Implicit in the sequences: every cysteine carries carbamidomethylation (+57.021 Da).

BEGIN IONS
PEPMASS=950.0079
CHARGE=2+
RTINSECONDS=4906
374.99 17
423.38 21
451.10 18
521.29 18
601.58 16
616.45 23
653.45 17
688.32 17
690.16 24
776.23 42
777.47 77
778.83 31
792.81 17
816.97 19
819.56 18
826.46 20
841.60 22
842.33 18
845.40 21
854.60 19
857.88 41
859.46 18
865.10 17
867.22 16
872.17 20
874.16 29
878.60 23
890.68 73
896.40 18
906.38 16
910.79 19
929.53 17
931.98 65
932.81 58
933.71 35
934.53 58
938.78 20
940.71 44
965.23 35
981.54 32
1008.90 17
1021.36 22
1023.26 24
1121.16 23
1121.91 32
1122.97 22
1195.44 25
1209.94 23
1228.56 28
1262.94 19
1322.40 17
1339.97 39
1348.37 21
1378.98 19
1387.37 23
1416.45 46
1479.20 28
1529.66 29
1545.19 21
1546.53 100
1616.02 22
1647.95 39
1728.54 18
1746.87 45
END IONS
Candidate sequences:
1) ILYMMDEINNPVLTVK[+6.0201], tentative
Measured neutral mass: 1898.001 Da
Peak identities:
mz,ion
521.29,b4
690.16,y12^2+
776.23,y7
890.68,y8
896.40,b7
940.71,p-H2O^2+
1529.66,b13-NH3
1546.53,b13
1647.95,b14
1746.87,b15

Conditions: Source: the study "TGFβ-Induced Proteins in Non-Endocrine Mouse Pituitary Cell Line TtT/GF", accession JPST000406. The sample comes from Mus musculus. Sample conditions: strain: TtT/GF; material: cultured cells; silac mix: vehicle (light) and TGFβ (heavy); fraction: fraction 4. Protease: trypsin. MS/MS acquired on LTQ Orbitrap. Expect fragment mass errors of up to 0.5 m/z.